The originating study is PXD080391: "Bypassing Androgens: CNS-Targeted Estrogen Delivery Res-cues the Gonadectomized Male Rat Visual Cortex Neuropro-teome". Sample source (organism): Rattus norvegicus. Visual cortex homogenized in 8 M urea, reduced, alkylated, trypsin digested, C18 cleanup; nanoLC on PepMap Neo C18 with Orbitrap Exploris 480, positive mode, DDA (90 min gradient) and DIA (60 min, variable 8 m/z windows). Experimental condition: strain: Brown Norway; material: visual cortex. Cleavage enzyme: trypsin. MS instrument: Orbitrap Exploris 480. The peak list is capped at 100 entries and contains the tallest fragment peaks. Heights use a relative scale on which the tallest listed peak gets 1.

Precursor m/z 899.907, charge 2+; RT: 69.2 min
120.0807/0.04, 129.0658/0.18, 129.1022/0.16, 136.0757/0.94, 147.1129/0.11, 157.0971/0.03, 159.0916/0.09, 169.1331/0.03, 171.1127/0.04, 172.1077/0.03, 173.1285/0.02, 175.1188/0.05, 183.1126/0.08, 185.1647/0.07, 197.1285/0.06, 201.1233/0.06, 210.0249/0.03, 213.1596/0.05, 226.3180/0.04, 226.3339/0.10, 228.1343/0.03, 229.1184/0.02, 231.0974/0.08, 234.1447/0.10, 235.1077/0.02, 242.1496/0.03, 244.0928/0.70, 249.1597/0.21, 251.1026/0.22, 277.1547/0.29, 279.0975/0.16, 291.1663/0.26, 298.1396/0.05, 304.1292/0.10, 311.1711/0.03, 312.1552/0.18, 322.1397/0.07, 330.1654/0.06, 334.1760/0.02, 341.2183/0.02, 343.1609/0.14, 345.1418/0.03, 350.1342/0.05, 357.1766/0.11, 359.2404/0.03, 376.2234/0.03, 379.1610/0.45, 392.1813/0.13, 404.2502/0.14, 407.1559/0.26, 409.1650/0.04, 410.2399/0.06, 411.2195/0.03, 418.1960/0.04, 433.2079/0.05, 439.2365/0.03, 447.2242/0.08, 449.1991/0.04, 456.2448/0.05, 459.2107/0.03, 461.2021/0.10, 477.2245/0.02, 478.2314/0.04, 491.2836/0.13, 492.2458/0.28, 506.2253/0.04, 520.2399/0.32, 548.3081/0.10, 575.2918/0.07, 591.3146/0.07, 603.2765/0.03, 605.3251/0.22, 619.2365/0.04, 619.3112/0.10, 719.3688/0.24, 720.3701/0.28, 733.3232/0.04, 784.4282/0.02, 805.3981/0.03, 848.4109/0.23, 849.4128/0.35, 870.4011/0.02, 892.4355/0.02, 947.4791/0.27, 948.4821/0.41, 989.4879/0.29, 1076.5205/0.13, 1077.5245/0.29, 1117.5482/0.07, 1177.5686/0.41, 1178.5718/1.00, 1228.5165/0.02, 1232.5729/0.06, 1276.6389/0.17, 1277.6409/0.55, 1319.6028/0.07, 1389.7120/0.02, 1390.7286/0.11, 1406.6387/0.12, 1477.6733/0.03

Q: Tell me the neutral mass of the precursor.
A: 1797.799 Da. Working: subtract the proton mass 1.00728 from the m/z, then multiply by 2.

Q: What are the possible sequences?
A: ASYASSDQPSWMELAR, secure

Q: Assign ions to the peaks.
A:
136.08: imm Y
159.09: imm W
175.12: y(1)
304.13: b(3)-H2O
322.14: b(3)
359.24: y(3)
805.40: y(6)
892.44: y(7)
989.49: y(8)
1117.55: y(9)
1232.57: y(10)
1319.60: y(11)
1406.64: y(12)
1477.67: y(13)
Probable co-eluting peptide: GADYLVTEVENGGSLGSK, charge 2, m/z 898.44; its peaks: b(2) 129.07, y(1) 147.11, y(2) 234.14, b(3) 244.09, y(3) 291.17, y(4) 404.25, b(4) 407.16, y(5) 491.28, b(5) 520.24, y(6) 548.31, y(7) 605.33, b(6) 619.31, y(8) 719.37, y(9) 848.41, y(10) 947.48, y(11) 1076.52, y(12) 1177.57, y(13) 1276.64